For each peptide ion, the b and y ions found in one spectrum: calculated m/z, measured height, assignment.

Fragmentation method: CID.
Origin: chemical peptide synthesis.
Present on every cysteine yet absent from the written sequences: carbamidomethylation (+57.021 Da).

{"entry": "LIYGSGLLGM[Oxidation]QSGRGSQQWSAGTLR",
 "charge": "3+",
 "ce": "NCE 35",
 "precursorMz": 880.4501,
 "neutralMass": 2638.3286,
 "ms2": [[390.239,2,"b3"],[446.272,7,"y4"],[447.260,2,"b4"],[517.309,7,"y5"],[534.292,2,"b5"],[591.314,3,"b6"],[604.341,15,"y6"],[673.850,3,"y12^2+"],[702.361,15,"y13^2+"],[704.398,8,"b7"],[725.380,7,"b14^2+"],[745.877,13,"y14^2+"],[753.890,2,"b15^2+"],[790.421,16,"y7"],[797.406,7,"b16^2+"],[809.906,10,"y15^2+"],[817.482,13,"b8"],[861.436,13,"b17^2+"],[911.934,92,"y17^2+"],[918.479,8,"y8"],[925.465,15,"b18^2+"],[968.476,51,"y18^2+"],[1018.505,15,"b19^2+"],[1021.539,5,"b10"],[1025.018,13,"y19^2+"],[1046.538,5,"y9"],[1053.529,38,"y20^2+"],[1062.021,10,"b20^2+"],[1097.045,21,"y21^2+"],[1126.050,51,"b22^2+"],[1149.597,2,"b11"],[1176.574,3,"b23^2+"],[1190.591,5,"y11"],[1207.088,100,"y23^2+"],[1236.629,2,"b12"],[1263.630,2,"y24^2+"]]}

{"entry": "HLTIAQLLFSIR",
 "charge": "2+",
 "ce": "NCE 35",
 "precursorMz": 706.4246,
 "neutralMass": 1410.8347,
 "ms2": [[251.150,24,"b2"],[288.203,4,"y2"],[352.198,6,"b3"],[374.739,2,"y6^2+"],[375.235,9,"y3"],[465.282,6,"b4"],[522.303,19,"y4"],[536.319,24,"b5"],[562.827,9,"b10^2+"],[581.353,2,"y10^2+"],[619.369,4,"b11^2+"],[635.388,13,"y5"],[637.895,4,"y11^2+"],[664.378,9,"b6"],[748.472,7,"y6"],[777.462,9,"b7"],[876.530,19,"y7"],[890.546,13,"b8"],[947.567,28,"y8"],[1037.614,11,"b9"],[1060.651,20,"y9"],[1124.646,4,"b10"],[1161.699,100,"y10"],[1237.730,4,"b11"],[1274.783,7,"y11"]]}

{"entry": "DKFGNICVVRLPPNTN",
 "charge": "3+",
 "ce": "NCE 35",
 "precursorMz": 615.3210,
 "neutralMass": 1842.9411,
 "ms2": [[234.108,2,"y2"],[244.129,5,"b2"],[391.198,3,"b3"],[418.192,1,"b7^2+"],[445.204,5,"y4"],[448.219,1,"b4"],[455.759,2,"y8^2+"],[467.726,2,"b8^2+"],[505.293,2,"y9^2+"],[517.260,3,"b9^2+"],[542.257,42,"y5"],[562.262,5,"b5"],[585.308,4,"y10^2+"],[595.311,26,"b10^2+"],[641.850,1,"y11^2+"],[651.853,100,"b11^2+"],[655.341,11,"y6"],[675.346,3,"b6"],[698.872,2,"y12^2+"],[700.379,16,"b12^2+"],[727.383,6,"y13^2+"],[748.906,8,"b13^2+"],[800.917,8,"y14^2+"],[805.927,49,"b14^2+"],[811.442,4,"y7"],[835.377,2,"b7"],[856.451,76,"b15^2+"],[910.510,2,"y8"],[934.445,3,"b8"],[1033.514,1,"b9"]]}

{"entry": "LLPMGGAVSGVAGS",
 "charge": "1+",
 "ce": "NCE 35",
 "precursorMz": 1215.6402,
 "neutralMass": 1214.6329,
 "ms2": [[576.299,1,"y7"],[640.349,4,"b7"],[704.357,1,"y9"],[739.417,16,"b8"],[761.379,3,"y10"],[826.449,7,"b9"],[883.471,8,"b10"],[892.419,2,"y11"],[982.539,59,"b11"],[989.472,100,"y12"],[1053.576,41,"b12"],[1102.556,3,"y13"],[1110.598,32,"b13"]]}

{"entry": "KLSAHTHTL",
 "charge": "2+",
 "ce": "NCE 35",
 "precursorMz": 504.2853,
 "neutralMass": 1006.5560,
 "ms2": [[233.150,22,"y2"],[242.186,11,"b2"],[370.208,11,"y3"],[388.214,28,"b7^2+"],[400.255,11,"b4"],[438.738,100,"b8^2+"],[440.238,17,"y8^2+"],[471.256,11,"y4"],[537.314,17,"b5"],[608.315,11,"y5"],[638.362,6,"b6"],[679.352,6,"y6"],[766.384,39,"y7"],[775.421,33,"b7"],[879.468,28,"y8"]]}

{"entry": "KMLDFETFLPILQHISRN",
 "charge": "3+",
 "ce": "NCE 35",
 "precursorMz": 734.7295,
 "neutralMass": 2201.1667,
 "ms2": [[244.631,3,"b4^2+"],[260.143,1,"b2"],[289.162,2,"y2"],[313.672,6,"y5^2+"],[373.227,3,"b3"],[376.194,15,"y3"],[377.701,3,"y6^2+"],[382.686,1,"b6^2+"],[434.243,7,"y7^2+"],[488.254,12,"b4"],[489.278,26,"y4"],[490.785,4,"y8^2+"],[506.744,2,"b8^2+"],[539.312,37,"y9^2+"],[563.286,4,"b9^2+"],[595.854,12,"y10^2+"],[611.812,7,"b10^2+"],[626.337,38,"y5"],[635.322,5,"b5"],[668.354,8,"b11^2+"],[669.388,10,"y11^2+"],[719.912,21,"y12^2+"],[724.897,7,"b12^2+"],[754.395,33,"y6"],[764.365,6,"b6"],[784.433,10,"y13^2+"],[788.926,3,"b13^2+"],[857.967,43,"y14^2+"],[865.412,14,"b7"],[867.480,30,"y7"],[913.997,26,"b15^2+"],[915.481,25,"y15^2+"],[957.513,9,"b16^2+"],[972.023,36,"y16^2+"],[980.564,41,"y8"],[1012.481,28,"b8"],[1035.564,100,"b17^2+"],[1037.543,72,"y17^2+"],[1077.616,74,"y9"],[1125.565,47,"b9"],[1190.700,6,"y10"],[1335.702,9,"b11"],[1337.769,2,"y11"],[1438.817,1,"y12"],[1448.786,3,"b12"],[1576.844,5,"b13"]]}

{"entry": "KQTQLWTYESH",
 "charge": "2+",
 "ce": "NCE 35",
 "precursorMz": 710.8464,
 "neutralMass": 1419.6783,
 "ms2": [[243.109,26,"y2"],[257.161,7,"b2"],[300.179,1,"b5^2+"],[358.208,5,"b3"],[372.151,16,"y3"],[468.217,2,"y7^2+"],[486.267,6,"b4"],[535.215,41,"y4"],[582.770,4,"y9^2+"],[589.796,3,"b9^2+"],[599.351,25,"b5"],[633.312,3,"b10^2+"],[636.262,94,"y5"],[646.799,10,"y10^2+"],[785.430,49,"b6"],[822.342,100,"y6"],[886.478,28,"b7"],[935.426,43,"y7"],[1049.542,27,"b8"],[1063.484,18,"y8"],[1164.532,74,"y9"],[1178.584,72,"b9"],[1265.616,69,"b10"],[1292.591,30,"y10"]]}

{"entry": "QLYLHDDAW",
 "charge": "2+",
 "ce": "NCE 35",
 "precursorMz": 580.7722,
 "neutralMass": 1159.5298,
 "ms2": [[205.097,100,"y1"],[242.150,15,"b2"],[276.134,31,"y2"],[391.161,8,"y3"],[405.213,15,"b3"],[443.209,3,"b7^2+"],[460.201,15,"y7^2+"],[478.727,28,"b8^2+"],[506.188,13,"y4"],[516.743,5,"y8^2+"],[518.297,5,"b4"],[643.247,28,"y5"],[655.356,8,"b5"],[756.331,23,"y6"],[770.383,5,"b6"],[885.410,15,"b7"],[919.394,51,"y7"],[956.447,95,"b8"]]}

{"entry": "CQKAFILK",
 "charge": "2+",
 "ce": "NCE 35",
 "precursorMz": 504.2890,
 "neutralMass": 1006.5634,
 "ms2": [[147.113,15,"y1"],[244.618,4,"b4^2+"],[260.197,45,"y2"],[260.678,6,"y4^2+"],[289.096,36,"b2"],[360.244,14,"y6^2+"],[373.281,18,"y3"],[374.694,10,"b6^2+"],[417.191,35,"b3"],[424.274,3,"y7^2+"],[431.236,6,"b7^2+"],[488.229,14,"b4"],[520.349,20,"y4"],[591.386,65,"y5"],[635.297,15,"b5"],[719.481,100,"y6"],[748.381,71,"b6"],[847.540,4,"y7"],[861.465,88,"b7"]]}

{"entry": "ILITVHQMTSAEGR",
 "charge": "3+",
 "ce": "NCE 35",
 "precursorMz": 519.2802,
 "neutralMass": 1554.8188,
 "ms2": [[227.175,8,"b2"],[232.140,1,"y2"],[340.259,1,"b3"],[432.220,2,"y4"],[468.770,2,"b8^2+"],[508.733,2,"y9^2+"],[558.267,4,"y10^2+"],[608.791,11,"y11^2+"],[620.300,2,"y6"],[665.333,100,"y12^2+"],[677.434,1,"b6"],[721.875,9,"y13^2+"]]}

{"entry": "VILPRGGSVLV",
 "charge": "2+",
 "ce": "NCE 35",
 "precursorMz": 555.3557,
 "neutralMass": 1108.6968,
 "ms2": [[213.160,31,"b2"],[231.170,12,"y2"],[326.244,21,"b3"],[330.239,2,"y3"],[344.211,1,"y7^2+"],[347.224,2,"b7^2+"],[390.740,11,"b8^2+"],[392.737,5,"y8^2+"],[417.271,3,"y4"],[423.297,2,"b4"],[440.274,74,"b9^2+"],[449.279,73,"y9^2+"],[474.292,7,"y5"],[496.816,100,"b10^2+"],[505.821,22,"y10^2+"],[531.314,7,"y6"],[579.398,2,"b5"],[636.419,3,"b6"],[687.415,2,"y7"],[693.441,5,"b7"],[780.473,12,"b8"],[784.468,100,"y8"],[879.541,58,"b9"],[897.552,59,"y9"],[992.625,15,"b10"],[1010.636,2,"y10"]]}

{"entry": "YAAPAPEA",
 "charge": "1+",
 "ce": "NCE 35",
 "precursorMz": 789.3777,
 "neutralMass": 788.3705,
 "ms2": [[306.145,1,"b3"],[316.150,51,"y3"],[387.187,4,"y4"],[403.198,4,"b4"],[474.235,32,"b5"],[484.240,100,"y5"],[555.277,32,"y6"],[571.287,2,"b6"],[700.330,19,"b7"]]}